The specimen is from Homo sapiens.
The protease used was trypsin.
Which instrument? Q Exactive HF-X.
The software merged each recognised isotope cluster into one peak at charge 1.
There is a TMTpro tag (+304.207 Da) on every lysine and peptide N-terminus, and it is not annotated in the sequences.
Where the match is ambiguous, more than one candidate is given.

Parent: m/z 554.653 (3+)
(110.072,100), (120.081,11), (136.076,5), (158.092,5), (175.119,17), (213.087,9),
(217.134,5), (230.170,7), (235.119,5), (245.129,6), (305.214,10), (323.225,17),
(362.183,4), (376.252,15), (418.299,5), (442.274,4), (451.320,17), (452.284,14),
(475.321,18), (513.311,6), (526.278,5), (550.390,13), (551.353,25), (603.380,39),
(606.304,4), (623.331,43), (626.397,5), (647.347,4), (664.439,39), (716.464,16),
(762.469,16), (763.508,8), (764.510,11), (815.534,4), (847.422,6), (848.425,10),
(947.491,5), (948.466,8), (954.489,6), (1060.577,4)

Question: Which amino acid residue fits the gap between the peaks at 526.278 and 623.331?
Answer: It works out to 97.053, which fits proline (P) (residue mass 97.053).

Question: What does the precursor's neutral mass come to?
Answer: 1660.937 Da, i.e. (m/z − 1.00728) × 3.

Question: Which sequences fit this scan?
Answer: AVQIVSHPFFGR [0.99]

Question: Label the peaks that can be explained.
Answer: y1 175.119, y4 526.278, y5 623.331, y7 847.422, b1 376.252, b2 475.321, b3 603.380, b4 716.464, b5 815.534, y1-NH3 158.092, y3-NH3 362.183, y5-NH3 606.304, int(PF-CO) 217.134, int(HP) 235.119, int(PF) 245.129, H immonium 110.072, F immonium 120.081, intact tag 305.214

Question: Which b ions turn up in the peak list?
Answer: b1, b2, b3, b4 and b5.

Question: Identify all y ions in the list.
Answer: y1, y4, y5 and y7.